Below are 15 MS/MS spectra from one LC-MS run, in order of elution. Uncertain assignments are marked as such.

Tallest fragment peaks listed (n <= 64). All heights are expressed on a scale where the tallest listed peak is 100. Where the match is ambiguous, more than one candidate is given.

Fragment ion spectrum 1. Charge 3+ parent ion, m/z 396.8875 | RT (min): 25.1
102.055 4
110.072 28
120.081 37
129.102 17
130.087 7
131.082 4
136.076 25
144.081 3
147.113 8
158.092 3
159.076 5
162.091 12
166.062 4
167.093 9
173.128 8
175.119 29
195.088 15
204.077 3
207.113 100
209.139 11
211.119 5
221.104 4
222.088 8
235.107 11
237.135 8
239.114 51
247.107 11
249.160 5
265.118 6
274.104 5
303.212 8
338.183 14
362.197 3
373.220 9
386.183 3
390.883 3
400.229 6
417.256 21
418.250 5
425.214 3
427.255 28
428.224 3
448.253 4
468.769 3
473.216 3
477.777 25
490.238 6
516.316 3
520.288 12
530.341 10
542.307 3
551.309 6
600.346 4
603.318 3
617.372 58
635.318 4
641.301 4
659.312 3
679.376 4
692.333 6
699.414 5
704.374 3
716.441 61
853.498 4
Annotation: 175.119 = y(1) +R, 303.212 = y(2) +K, 417.256 = y(3) +N, 530.341 = y(4) +I, 617.372 = y(5) +S, 716.441 = y(6) +V, 853.498 = y(7) +H, 427.255 = y(7) 2+, 477.777 = y(8) 2+ +T, 551.309 = y(9) 2+ +F, 235.107 = b(2) +SF, 473.216 = b(4) +TH, 659.312 = b(6) +VS, 158.092 = y(1)-NH3, 400.229 = y(3)-NH3, 600.346 = y(5)-NH3, 699.414 = y(6)-NH3, 418.250 = y(7)-H2O 2+, 468.769 = y(8)-H2O 2+, 542.307 = y(9)-H2O 2+, 641.301 = b(6)-H2O, 207.113 = a(2), 390.883 = precursor-H2O 3+, 209.139 = internal-HV-CO, 211.119 = internal-TH-CO, 221.104 = internal-TH-H2O, 237.135 = internal-HV, 239.114 = internal-TH, 338.183 = internal-THV, 386.183 = internal-FTH, 425.214 = internal-THVS, 110.072 = immonium H, 120.081 = immonium F
Candidate sequences:
  SFTHVSINKR, probability 99%
PTMs: none; Explained intensity: 72%; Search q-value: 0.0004; Residues the ladder does not order: none

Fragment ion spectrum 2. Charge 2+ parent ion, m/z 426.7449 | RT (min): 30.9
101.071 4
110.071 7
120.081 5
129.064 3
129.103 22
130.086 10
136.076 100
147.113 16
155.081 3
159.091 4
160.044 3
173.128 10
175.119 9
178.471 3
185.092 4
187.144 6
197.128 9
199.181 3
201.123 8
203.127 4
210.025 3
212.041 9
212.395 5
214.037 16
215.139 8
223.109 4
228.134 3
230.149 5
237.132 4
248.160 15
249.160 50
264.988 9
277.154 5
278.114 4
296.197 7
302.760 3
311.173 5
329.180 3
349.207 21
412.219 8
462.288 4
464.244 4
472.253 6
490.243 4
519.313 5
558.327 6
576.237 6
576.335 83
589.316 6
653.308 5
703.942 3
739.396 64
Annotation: 147.113 = y(1) +K, 248.160 = y(2) +T, 349.207 = y(3) +T, 462.288 = y(4) +L, 519.313 = y(5) +G, 576.335 = y(6) +G, 739.396 = y(7) +Y, 277.154 = b(2) +IY, 129.103 = y(1)-H2O, 130.086 = y(1)-NH3, 230.149 = y(2)-H2O, 558.327 = y(6)-H2O, 249.160 = a(2), 187.144 = internal-LT-CO, 197.128 = internal-LT-H2O, 215.139 = internal-LT, 228.134 = internal-GGL, 278.114 = internal-YGG, 329.180 = internal-GGLT, 136.076 = immonium Y
Candidate sequences:
  IYGGLTTK, probability 99%
PTMs: none; Explained intensity: 71%; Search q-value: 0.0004; From protein: Programmed cell death 6-interacting protein (Pdcd6ip, Q9QZA2); Location: 612-619; Residues the ladder does not order: none

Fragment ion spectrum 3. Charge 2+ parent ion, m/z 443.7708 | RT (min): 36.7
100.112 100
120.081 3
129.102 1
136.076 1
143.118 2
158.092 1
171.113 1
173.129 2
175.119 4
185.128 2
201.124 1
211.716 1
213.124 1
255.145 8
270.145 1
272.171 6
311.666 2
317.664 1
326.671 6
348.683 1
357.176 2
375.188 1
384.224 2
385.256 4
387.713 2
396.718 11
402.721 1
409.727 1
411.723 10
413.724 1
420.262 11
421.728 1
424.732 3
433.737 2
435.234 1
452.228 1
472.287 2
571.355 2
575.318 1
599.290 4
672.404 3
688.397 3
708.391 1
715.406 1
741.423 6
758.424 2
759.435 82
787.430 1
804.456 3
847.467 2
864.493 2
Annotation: 175.119 = y(1) +R, 272.171 = y(2) +P, 385.256 = y(3) +L, 472.287 = y(4) +S, 201.124 = b(2) +LS, 158.092 = y(1)-NH3, 255.145 = y(2)-NH3, 173.129 = a(2)
Candidate sequences:
  LSTLSLPR, probability 90%
PTMs: none; Explained intensity: 9%; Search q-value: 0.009; From protein: RCG61210 (rCG_61210, A6KEI6); Location: 87-94; Residues the ladder does not order: L1-S2, T3-L4

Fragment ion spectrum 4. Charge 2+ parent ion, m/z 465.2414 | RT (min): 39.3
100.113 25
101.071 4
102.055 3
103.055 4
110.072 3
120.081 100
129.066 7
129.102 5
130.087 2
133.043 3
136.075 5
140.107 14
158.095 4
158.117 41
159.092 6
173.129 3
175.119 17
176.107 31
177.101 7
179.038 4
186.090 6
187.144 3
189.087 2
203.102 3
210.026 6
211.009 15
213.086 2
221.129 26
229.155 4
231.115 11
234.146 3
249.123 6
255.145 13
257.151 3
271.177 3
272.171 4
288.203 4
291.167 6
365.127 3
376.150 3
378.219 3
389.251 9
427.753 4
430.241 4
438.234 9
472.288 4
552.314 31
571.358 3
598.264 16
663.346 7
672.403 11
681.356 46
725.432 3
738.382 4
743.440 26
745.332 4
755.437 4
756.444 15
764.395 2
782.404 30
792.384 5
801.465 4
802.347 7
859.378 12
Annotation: 175.119 = y(1) +R, 288.203 = y(2) +L, 389.251 = y(3) +T, 552.314 = y(4) +Y, 681.356 = y(5) +E, 782.404 = y(6) +T, 249.123 = b(2) +FT, 271.177 = y(2)-NH3, 663.346 = y(5)-H2O, 764.395 = y(6)-H2O, 231.115 = b(2)-H2O, 221.129 = a(2), 102.055 = immonium E, 120.081 = immonium F, 136.075 = immonium Y
Candidate sequences:
  FTEYTLR, probability 99%
PTMs: none; Explained intensity: 44%; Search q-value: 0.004; Residues the ladder does not order: none
Looks chimeric with: AGGFC[Carbamidomethyl]FGSK/2 at m/z 465.71, with 129.066 = b(2), 234.146 = y(2), 291.167 = y(3), 438.234 = y(4), 598.264 = y(5), 745.332 = y(6), 859.378 = y(8)

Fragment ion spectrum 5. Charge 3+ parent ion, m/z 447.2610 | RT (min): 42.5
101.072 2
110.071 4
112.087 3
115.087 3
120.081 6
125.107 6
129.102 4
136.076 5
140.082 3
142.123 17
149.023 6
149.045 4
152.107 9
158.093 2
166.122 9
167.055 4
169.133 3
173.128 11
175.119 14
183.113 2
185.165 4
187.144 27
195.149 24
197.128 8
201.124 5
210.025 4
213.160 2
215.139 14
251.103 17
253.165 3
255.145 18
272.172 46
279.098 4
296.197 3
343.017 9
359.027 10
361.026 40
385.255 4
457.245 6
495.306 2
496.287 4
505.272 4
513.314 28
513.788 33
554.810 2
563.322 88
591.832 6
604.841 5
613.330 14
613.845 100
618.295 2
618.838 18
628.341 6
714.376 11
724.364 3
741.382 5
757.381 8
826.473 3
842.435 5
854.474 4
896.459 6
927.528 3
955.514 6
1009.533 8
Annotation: 175.119 = y(1) +R, 272.172 = y(2) +P, 385.255 = y(3) +I, 513.314 = y(4) +Q, 628.341 = y(5) +D, 757.381 = y(6) +E, 457.245 = y(7) 2+ +R, 513.788 = y(8) 2+ +L, 563.322 = y(9) 2+ +V, 613.845 = y(10) 2+ +T, 215.139 = b(2) +LT, 955.514 = b(8), 158.093 = y(1)-NH3, 255.145 = y(2)-NH3, 495.306 = y(4)-H2O, 496.287 = y(4)-NH3, 896.459 = y(7)-NH3, 1009.533 = y(8)-NH3, 505.272 = y(8)-NH3 2+, 554.810 = y(9)-NH3 2+, 604.841 = y(10)-H2O 2+, 197.128 = b(2)-H2O, 296.197 = b(3)-H2O, 187.144 = a(2), 927.528 = a(8), 173.128 = internal-TV-CO, 183.113 = internal-TV-H2O, 185.165 = internal-VL-CO, 201.124 = internal-TV, 213.160 = internal-VL, 101.072 = immonium Q, 112.087 = immonium R-NH3
Candidate sequences:
  LTVLREDQIPR, probability 99%
PTMs: none; Explained intensity: 64%; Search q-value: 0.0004; Residues the ladder does not order: none

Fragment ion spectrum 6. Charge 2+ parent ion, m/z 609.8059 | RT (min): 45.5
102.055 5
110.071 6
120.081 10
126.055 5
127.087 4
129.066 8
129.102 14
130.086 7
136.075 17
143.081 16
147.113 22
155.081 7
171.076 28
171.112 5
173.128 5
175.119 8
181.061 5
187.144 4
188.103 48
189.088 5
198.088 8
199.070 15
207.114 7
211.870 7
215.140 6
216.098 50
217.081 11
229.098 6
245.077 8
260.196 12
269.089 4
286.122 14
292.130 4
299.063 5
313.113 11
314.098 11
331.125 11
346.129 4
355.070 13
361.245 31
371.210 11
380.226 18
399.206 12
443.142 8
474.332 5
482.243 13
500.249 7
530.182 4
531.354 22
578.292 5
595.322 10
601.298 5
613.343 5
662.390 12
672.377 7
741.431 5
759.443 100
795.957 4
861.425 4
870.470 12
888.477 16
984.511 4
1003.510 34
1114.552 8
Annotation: 147.113 = y(1) +K, 260.196 = y(2) +L, 361.245 = y(3) +T, 474.332 = y(4) +I, 531.354 = y(5) +G, 662.390 = y(6) +M, 759.443 = y(7) +P, 380.226 = y(7) 2+, 888.477 = y(8) +E, 1003.510 = y(9) +D, 216.098 = b(2) +NT, 331.125 = b(3) +D, 129.102 = y(1)-H2O, 130.086 = y(1)-NH3, 741.431 = y(7)-H2O, 870.470 = y(8)-H2O, 198.088 = b(2)-H2O, 199.070 = b(2)-NH3, 313.113 = b(3)-H2O, 314.098 = b(3)-NH3, 443.142 = b(4)-NH3, 188.103 = a(2), 601.298 = precursor-NH3 2+, 171.112 = internal-GI, 187.144 = internal-IT-CO, 189.088 = internal-TD-CO, 215.140 = internal-IT, 217.081 = internal-TD, 245.077 = internal-DE, 286.122 = internal-PMG, 399.206 = internal-PMGI, 102.055 = immonium E
Candidate sequences:
  NTDEPMGITLK, probability 99%
PTMs: none; Explained intensity: 68%; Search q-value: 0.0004; Residues the ladder does not order: N1-T2

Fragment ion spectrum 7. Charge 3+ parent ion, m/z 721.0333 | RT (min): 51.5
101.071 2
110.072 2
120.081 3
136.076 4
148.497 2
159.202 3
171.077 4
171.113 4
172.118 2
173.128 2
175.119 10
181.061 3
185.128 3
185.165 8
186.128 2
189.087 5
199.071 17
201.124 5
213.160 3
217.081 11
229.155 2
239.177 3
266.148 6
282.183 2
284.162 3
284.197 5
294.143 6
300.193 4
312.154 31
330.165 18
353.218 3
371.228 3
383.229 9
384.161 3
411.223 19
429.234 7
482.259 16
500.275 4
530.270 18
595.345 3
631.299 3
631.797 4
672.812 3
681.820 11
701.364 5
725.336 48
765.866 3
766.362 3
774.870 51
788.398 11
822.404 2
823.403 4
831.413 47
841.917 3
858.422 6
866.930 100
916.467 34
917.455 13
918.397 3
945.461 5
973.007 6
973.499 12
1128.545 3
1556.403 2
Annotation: 175.119 = y(1) +R, 701.364 = y(7), 788.398 = y(8) +S, 530.270 = y(10) 2+ +RD, 631.299 = y(12) 2+ +SD, 681.820 = y(13) 2+ +T, 725.336 = y(14) 2+ +S, 774.870 = y(15) 2+ +V, 831.413 = y(16) 2+ +L, 866.930 = y(17) 2+ +A, 916.467 = y(18) 2+ +V, 973.007 = y(19) 2+ +L, 217.081 = b(2) +ES, 330.165 = b(3) +L, 429.234 = b(4) +V, 500.275 = b(5) +A, 672.812 = y(13)-H2O 2+, 765.866 = y(15)-H2O 2+, 766.362 = y(15)-NH3 2+, 822.404 = y(16)-H2O 2+, 858.422 = y(17)-NH3 2+, 199.071 = b(2)-H2O, 312.154 = b(3)-H2O, 411.223 = b(4)-H2O, 482.259 = b(5)-H2O, 595.345 = b(6)-H2O, 189.087 = a(2), 171.113 = internal-VA, 173.128 = internal-SL-CO, 185.128 = internal-AL, 185.165 = internal-LV-CO, 201.124 = internal-SL, 213.160 = internal-LV, 282.183 = internal-SLV-H2O, 284.197 = internal-LVA, 300.193 = internal-SLV, 371.228 = internal-SLVA, 101.071 = immonium Q, 631.797 = y(12) 2+ isotope
Candidate sequences:
  ESLVALVSTSDRDSGANGQVR, probability 99%
PTMs: none; Explained intensity: 84%; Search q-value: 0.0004; Residues the ladder does not order: E1-S2, S10-D11, R12-D13, G15-V20

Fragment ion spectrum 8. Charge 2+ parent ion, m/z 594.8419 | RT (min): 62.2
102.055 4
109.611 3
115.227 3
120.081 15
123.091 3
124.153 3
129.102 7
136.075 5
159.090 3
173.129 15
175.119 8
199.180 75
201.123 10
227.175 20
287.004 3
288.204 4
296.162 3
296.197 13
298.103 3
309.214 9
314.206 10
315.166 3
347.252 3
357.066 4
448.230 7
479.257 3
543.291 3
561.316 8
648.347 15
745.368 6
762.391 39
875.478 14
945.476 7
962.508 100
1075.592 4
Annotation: 175.119 = y(1) +R, 288.204 = y(2) +L, 448.230 = y(3) +C[Carbamidomethyl], 561.316 = y(4) +L, 648.347 = y(5) +S, 762.391 = y(6) +N, 875.478 = y(7) +L, 962.508 = y(8) +S, 1075.592 = y(9) +I, 227.175 = b(2) +LI, 314.206 = b(3) +S, 745.368 = y(6)-NH3, 945.476 = y(8)-NH3, 296.197 = b(3)-H2O, 199.180 = a(2), 173.129 = internal-IS-CO, 201.123 = internal-IS, 315.166 = internal-SLN
Candidate sequences:
  LISLNSLC[Carbamidomethyl]LR, probability 99%
PTMs: carbamidomethylation on C8; Explained intensity: 83%; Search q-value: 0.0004; From protein: Leucine-rich repeat transmembrane neuronal protein 1 (Lrrtm1, D4A6D8); Location: 232-241; Residues the ladder does not order: none

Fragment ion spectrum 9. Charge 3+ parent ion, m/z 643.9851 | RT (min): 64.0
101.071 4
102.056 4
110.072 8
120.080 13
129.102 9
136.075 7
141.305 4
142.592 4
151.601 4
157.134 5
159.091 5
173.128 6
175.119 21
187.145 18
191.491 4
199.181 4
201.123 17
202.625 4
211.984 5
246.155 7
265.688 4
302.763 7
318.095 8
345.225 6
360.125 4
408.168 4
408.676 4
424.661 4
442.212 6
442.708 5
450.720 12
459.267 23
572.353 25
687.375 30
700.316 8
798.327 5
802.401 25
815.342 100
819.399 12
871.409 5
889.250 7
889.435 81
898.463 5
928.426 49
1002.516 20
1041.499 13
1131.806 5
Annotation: 175.119 = y(1) +R, 246.155 = y(2) +A, 345.225 = y(3) +V, 459.267 = y(4) +N, 572.353 = y(5) +I, 687.375 = y(6) +D, 802.401 = y(7) +D, 889.435 = y(8) +S, 1002.516 = y(9) +L, 700.316 = b(5), 815.342 = b(6) +D, 408.168 = b(6) 2+, 928.426 = b(7) +I, 1041.499 = b(8) +L, 798.327 = b(6)-NH3, 173.128 = internal-LS-CO, 201.123 = internal-LS, 318.095 = internal-SDD, 102.056 = immonium E, 159.091 = immonium W
Candidate sequences:
  NNRWEDILSDDINVAR, probability 99%
PTMs: none; Explained intensity: 73%; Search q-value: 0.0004; From protein: Cartilage acidic protein 1 (Crtac1, A0A096MJG4); Location: 155-170; Residues the ladder does not order: N1-E5

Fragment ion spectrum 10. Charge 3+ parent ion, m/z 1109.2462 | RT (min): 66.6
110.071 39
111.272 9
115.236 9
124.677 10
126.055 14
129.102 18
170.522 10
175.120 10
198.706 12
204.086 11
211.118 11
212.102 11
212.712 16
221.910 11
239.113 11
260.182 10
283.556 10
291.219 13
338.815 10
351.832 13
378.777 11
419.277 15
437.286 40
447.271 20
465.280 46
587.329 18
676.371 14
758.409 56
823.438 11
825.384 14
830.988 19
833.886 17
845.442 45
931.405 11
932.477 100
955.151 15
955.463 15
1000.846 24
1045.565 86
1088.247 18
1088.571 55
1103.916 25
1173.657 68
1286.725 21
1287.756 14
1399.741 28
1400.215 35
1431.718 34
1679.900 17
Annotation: 175.120 = y(1) +R, 758.409 = y(7), 845.442 = y(8) +S, 932.477 = y(9) +S, 1045.565 = y(10) +L, 1173.657 = y(11) +K, 587.329 = y(11) 2+, 1286.725 = y(12) +I, 465.280 = b(4), 676.371 = b(6) +PN, 823.438 = b(7) +F, 833.886 = b(15) 2+, 447.271 = b(4)-H2O, 825.384 = b(15)-NH3 2+, 437.286 = a(4), 211.118 = internal-TH-CO, 212.102 = internal-PN, 239.113 = internal-TH, 110.071 = immonium H
Candidate sequences:
  IITHPNFNGNTLDNDIM[Oxidation]LIKLSSPATLNSR, probability 90%
PTMs: oxidation on M17; Explained intensity: 55%; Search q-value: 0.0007; From protein: Trypsin (P00761); Location: 78-107; Residues the ladder does not order: I1-H4, P5-N6, N8-D15, I16-L18, P24-S29

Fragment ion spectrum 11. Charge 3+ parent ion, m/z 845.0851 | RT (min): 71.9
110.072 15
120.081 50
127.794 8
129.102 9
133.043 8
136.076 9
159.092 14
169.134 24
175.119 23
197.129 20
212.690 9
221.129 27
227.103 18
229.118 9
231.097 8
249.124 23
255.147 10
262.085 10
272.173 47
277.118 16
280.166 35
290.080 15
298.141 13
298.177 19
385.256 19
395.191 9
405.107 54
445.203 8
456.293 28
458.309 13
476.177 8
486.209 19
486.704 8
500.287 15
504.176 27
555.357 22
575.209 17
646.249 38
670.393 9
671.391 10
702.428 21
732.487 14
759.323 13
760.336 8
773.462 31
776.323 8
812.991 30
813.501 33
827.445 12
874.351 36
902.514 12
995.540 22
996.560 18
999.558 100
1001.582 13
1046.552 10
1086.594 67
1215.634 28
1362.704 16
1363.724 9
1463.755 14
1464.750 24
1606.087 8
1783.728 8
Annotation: 175.119 = y(1) +R, 272.173 = y(2) +P, 385.256 = y(3) +L, 456.293 = y(4) +A, 555.357 = y(5) +V, 702.428 = y(6) +F, 773.462 = y(7) +A, 902.514 = y(8) +E, 999.558 = y(9) +P, 500.287 = y(9) 2+, 1086.594 = y(10) +S, 1215.634 = y(11) +E, 1362.704 = y(12) +F, 1463.755 = y(13) +T, 290.080 = b(2) +C[Carbamidomethyl]E, 405.107 = b(3) +D, 504.176 = b(4) +V, 575.209 = b(5) +A, 646.249 = b(6) +A, 759.323 = b(7) +L, 874.351 = b(8) +D, 255.147 = y(2)-NH3, 133.043 = a(1), 262.085 = a(2), 169.134 = internal-PV-CO, 197.129 = internal-PV, 221.129 = internal-TF-CO, 227.103 = internal-PE, 229.118 = internal-LD, 249.124 = internal-TF, 277.118 = internal-FE, 280.166 = internal-PVT-H2O, 298.141 = internal-PEA, 298.177 = internal-PVT, 120.081 = immonium F, 1464.750 = y(13) isotope
Candidate sequences:
  C[Carbamidomethyl]EDVAALDPVTFESPEAFVALPR, probability 90%
PTMs: carbamidomethylation on C1; Explained intensity: 73%; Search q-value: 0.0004; Residues the ladder does not order: C1-E2, P9-V10

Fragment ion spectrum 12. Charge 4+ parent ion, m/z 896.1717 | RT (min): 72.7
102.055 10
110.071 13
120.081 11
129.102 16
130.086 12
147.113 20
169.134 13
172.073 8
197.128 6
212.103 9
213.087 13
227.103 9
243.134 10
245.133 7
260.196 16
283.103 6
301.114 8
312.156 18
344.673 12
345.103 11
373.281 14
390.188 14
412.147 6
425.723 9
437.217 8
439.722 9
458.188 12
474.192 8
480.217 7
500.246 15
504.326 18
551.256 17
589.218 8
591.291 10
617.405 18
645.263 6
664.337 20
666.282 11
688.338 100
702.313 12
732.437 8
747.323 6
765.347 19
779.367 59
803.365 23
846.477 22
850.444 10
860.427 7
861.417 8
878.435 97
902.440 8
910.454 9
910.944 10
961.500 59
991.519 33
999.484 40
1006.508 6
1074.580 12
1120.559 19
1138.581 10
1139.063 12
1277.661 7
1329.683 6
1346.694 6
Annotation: 591.291 = y(6), 688.338 = y(7) +P, 344.673 = y(7) 2+, 803.365 = y(8) +D, 902.440 = y(9) +V, 999.484 = y(10) +P, 500.246 = y(10) 2+, 1138.581 = y(20) 2+, 747.323 = b(7)-H2O, 312.156 = internal-PVD, 102.055 = immonium E, 120.081 = immonium F
Candidate sequences:
  TATM[Oxidation]LC[Carbamidomethyl]AASGNPDPEITWFKDFLPVDPSASNGR, probability 60%

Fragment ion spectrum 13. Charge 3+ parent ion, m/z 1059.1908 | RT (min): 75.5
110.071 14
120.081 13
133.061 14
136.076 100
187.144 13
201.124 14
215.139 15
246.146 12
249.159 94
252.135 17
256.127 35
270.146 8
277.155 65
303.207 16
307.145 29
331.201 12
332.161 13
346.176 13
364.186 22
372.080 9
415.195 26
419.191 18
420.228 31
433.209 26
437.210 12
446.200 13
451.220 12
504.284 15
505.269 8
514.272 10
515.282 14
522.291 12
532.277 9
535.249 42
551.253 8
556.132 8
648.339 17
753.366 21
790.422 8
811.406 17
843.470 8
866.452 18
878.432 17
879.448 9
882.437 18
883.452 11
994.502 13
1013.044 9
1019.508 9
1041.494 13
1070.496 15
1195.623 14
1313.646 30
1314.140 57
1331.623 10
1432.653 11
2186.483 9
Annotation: 307.145 = y(2) +C[Carbamidomethyl]K, 420.228 = y(3) +L, 535.249 = y(4) +D, 648.339 = y(5) +I, 811.406 = y(6) +Y, 882.437 = y(7) +A, 1070.496 = y(9) +GM, 1331.623 = y(11) +FN, 1432.653 = y(12) +T, 1313.646 = y(23) 2+, 277.155 = b(2) +YL, 364.186 = b(3) +S, 451.220 = b(4) +S, 346.176 = b(3)-H2O, 433.209 = b(4)-H2O, 532.277 = b(5)-H2O, 249.159 = a(2), 187.144 = internal-LT-CO, 201.124 = internal-LS, 215.139 = internal-LT, 505.269 = internal-YIDL, 110.071 = immonium H, 120.081 = immonium F, 136.076 = immonium Y, 1314.140 = y(23) 2+ isotope
Candidate sequences:
  YLSSVPSNFIGHLQSLTFNGMAYIDLC[Carbamidomethyl]K, probability 90%
PTMs: carbamidomethylation on C27; Explained intensity: 62%; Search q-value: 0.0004; Residues the ladder does not order: Y1-L2, P6-L16, F18-N19, G20-M21, C27-K28

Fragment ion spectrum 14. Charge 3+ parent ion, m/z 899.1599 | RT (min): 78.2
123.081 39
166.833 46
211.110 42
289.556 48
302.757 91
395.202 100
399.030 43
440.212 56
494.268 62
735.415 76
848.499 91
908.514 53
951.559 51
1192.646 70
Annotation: 395.202 = y(3) +GYR, 494.268 = y(4) +V, 735.415 = y(6) +QI, 848.499 = y(7) +L, 1192.646 = y(10) +AC[Carbamidomethyl]L, 440.212 = b(4), 211.110 = b(2)-NH3
Candidate sequences:
  INPDINPQLGISLQAC[Carbamidomethyl]LLQIVGYR, probability 90%
PTMs: carbamidomethylation on C16; Explained intensity: 57%; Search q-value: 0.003; Residues the ladder does not order: I1-D4, I5-Q14, A15-L17, Q19-I20, G22-R24

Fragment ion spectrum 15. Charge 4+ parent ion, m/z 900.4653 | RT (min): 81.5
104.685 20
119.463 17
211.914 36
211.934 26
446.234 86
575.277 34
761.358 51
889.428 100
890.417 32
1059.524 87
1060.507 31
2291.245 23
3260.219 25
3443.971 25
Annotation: 446.234 = y(4), 575.277 = y(5) +E, 761.358 = y(6) +W, 1059.524 = y(9) +GIQ, 889.428 = b(9)
Candidate sequences:
  GVGVNEYGLPMAVAQVLSQSLAQNLGIQWEPSSR, probability 60%

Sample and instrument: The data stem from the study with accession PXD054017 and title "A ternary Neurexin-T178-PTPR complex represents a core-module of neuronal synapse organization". Species listed for the study: Mus musculus and Rattus norvegicus. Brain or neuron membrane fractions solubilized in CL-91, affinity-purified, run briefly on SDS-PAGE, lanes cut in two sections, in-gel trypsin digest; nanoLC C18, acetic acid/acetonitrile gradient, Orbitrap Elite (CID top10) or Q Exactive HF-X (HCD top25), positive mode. The protein sample was treated with trypsin for digestion.